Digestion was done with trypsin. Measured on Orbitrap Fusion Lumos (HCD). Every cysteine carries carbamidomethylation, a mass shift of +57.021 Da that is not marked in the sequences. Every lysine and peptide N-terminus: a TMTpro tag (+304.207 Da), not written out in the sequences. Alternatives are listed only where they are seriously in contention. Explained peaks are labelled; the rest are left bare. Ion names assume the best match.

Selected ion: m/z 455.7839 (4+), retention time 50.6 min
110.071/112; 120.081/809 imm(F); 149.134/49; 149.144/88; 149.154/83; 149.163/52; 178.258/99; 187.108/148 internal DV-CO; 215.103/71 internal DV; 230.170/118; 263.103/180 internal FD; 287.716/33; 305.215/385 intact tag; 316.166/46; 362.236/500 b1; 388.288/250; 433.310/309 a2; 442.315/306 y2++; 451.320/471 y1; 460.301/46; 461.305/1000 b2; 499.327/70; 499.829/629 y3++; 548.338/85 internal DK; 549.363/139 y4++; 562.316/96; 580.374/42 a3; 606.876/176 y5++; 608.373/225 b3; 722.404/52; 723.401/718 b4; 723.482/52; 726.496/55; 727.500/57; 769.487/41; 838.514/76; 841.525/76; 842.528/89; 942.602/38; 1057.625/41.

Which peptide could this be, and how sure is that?
1) GVFDVDKK (very strong, 99%)

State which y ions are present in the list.
y1, y2, y3, y4 and y5.